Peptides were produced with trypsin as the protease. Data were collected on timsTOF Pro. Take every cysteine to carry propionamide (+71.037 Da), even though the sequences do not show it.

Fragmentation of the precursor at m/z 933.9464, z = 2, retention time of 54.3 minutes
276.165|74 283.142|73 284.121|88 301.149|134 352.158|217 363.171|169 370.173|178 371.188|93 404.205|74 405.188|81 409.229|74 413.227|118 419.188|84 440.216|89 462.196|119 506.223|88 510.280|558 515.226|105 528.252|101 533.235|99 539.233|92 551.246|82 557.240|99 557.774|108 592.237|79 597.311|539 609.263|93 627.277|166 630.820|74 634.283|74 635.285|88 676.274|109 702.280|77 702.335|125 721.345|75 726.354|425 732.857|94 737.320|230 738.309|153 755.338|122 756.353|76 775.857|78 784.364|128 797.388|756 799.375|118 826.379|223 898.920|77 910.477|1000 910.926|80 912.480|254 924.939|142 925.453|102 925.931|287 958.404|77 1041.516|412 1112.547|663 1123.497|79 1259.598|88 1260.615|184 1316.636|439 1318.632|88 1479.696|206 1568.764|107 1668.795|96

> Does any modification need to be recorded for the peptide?
The answer is no.

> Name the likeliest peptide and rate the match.
AQTSYGFAMLAESPHTR
Match confidence: 99%

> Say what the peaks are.
276.165: y2 | 413.227: y3 | 510.280: y4 | 597.311: y5 | 726.354: y6 | 797.388: y7 | 910.477: y8 | 1041.516: y9 | 1112.547: y10 | 1259.598: y11 | 1316.636: y12 | 1479.696: y13 | 301.149: b3 | 551.246: b5 | 755.338: b7 | 826.379: b8 | 283.142: b3-H2O | 284.121: b3-NH3 | 370.173: b4-H2O | 533.235: b5-H2O | 737.320: b7-H2O | 738.309: b7-NH3 | 924.939: precursor-H2O^2